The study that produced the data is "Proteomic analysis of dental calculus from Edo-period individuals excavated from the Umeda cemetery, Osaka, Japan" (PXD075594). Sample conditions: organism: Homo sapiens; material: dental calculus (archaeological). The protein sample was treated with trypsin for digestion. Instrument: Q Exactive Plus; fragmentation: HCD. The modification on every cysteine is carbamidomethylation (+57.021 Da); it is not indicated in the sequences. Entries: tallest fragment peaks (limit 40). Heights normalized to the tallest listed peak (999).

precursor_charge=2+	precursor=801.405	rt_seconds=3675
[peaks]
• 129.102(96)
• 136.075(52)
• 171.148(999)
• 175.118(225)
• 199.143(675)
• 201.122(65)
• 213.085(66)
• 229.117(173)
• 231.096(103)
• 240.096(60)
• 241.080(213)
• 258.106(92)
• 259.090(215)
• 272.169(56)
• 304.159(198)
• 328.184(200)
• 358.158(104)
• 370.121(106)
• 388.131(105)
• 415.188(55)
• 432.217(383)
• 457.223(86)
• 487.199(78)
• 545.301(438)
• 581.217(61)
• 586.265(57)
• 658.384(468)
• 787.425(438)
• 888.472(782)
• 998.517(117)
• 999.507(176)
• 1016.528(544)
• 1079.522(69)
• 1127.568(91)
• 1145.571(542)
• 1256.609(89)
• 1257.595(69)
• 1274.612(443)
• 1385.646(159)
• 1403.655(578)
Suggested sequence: VVEEEQTQ[Deamidated]LLQER
Match confidence: near certain, 99%
Runners-up: -
Modified residues: deamidation on Q8 | Elemental formula: C67H112N18O27 | Monoisotopic mass: 1600.7944 Da | Intensity explained: 96% | Backbone bonds with an ion: 11 of 12 | Precursor neutral mass: 1600.795 Da
Assigned peaks:
m/z 171.148: a2
m/z 175.118: y1
m/z 199.143: b2
m/z 201.122: VE-CO internal
m/z 213.085: TQ[Deamidated]-H2O internal
m/z 229.117: VE internal
m/z 231.096: TQ[Deamidated] internal
m/z 240.096: EQ-H2O internal
m/z 241.080: EE-H2O internal
m/z 258.106: EQ internal
m/z 259.090: EE internal
m/z 304.159: y2
m/z 328.184: b3
m/z 358.158: VEE internal
m/z 370.121: EEE-H2O internal
m/z 388.131: EEE internal
m/z 415.188: y3-NH3
m/z 432.217: y3
m/z 457.223: b4
m/z 487.199: VEEE internal
m/z 545.301: y4
m/z 586.265: b5
m/z 658.384: y5
m/z 787.425: y6
m/z 888.472: y7
m/z 998.517: y8-H2O
m/z 999.507: y8-NH3
m/z 1016.528: y8
m/z 1127.568: y9-H2O
m/z 1145.571: y9
m/z 1256.609: y10-H2O
m/z 1257.595: y10-NH3
m/z 1274.612: y10
m/z 1385.646: y11-H2O
m/z 1403.655: y11